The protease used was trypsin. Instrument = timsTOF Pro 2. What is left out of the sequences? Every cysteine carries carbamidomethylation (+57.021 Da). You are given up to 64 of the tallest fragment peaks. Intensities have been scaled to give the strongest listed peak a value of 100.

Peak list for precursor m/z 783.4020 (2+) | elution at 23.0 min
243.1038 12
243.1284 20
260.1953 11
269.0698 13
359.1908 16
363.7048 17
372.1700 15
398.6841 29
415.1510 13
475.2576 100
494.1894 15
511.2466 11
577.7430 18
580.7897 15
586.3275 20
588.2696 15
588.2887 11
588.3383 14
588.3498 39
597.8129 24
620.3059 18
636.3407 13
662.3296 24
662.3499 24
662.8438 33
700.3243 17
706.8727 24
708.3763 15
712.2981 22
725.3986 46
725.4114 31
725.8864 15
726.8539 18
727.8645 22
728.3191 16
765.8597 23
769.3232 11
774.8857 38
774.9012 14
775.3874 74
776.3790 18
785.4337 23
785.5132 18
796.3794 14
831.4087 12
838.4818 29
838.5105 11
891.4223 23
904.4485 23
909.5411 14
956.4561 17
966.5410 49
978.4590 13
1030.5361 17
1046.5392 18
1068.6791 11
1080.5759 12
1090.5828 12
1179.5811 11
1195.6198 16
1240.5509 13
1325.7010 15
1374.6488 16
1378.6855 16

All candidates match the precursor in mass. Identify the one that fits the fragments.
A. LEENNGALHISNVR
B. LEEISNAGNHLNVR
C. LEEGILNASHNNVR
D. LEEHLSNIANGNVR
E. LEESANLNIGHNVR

Option: A; peptide: LEENNGALHISNVR. Matched ions (b and y): 13 for A, 4 for B, 4 for C, 4 for D and 4 for E.

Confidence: 99%
Peak labels:
b2 243.1284
b3 372.1700
int. ENNG 415.1510
y4 475.2576
b11-H2O 2+ 580.7897
y5 588.3498
y11 2+ 597.8129
y12 2+ 662.3499
a7 700.3243
y6-NH3 708.3763
y6 725.4114
y13 2+ 726.8539
b7 728.3191
prec-NH3 2+ 774.8857
y7 838.4818
y8 909.5411
y9 966.5410
b9 978.4590
y10 1080.5759
b13-NH3 1374.6488